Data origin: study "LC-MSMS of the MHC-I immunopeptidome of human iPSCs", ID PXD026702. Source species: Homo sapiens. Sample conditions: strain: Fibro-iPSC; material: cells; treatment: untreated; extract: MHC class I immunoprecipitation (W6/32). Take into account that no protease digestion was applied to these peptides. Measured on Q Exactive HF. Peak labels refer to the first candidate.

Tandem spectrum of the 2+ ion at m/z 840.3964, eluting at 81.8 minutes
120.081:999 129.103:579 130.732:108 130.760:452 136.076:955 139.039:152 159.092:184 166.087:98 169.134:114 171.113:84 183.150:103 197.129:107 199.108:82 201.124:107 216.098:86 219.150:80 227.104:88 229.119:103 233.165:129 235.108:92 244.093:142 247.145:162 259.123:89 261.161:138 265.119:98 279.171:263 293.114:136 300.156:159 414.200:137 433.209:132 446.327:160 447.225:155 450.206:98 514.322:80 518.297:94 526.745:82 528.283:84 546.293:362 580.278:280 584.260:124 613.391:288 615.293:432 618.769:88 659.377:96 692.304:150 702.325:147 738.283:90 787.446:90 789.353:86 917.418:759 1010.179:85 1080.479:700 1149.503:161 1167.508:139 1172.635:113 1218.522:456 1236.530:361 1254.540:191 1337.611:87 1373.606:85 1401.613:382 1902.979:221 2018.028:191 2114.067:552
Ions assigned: 120.081 -> imm F, 136.076 -> imm Y, 917.418 -> b8, 1080.479 -> b9, 615.293 -> b5, 1401.613 -> b12, 1236.530 -> b11-H2O, 279.171 -> y2, 1254.540 -> b11, 1149.503 -> b10-H2O, 692.304 -> b12-H2O++, 702.325 -> b6, 1167.508 -> b10, 261.161 -> y2-H2O, 584.260 -> b10++, 169.134 -> internal-PV-CO, 197.129 -> internal-PV, 450.206 -> b8-H2O++, 166.087 -> y1, 235.108 -> internal-SF, 618.769 -> b11-H2O++, 1337.611 -> b12-CH4SO, 216.098 -> internal-SQ, 789.353 -> b7
Candidates, best first:
1) M(ox)RDPVSSQYSSFLF	probable
PTMs: oxidation on M1
Mass error: +7.2 ppm
Explained intensity: 50%
Cleavages seen: 9 of 13
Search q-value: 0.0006
Species: Homo sapiens
Measured neutral mass: 1678.778 Da
Order not fixed by the main ion series: M1-V5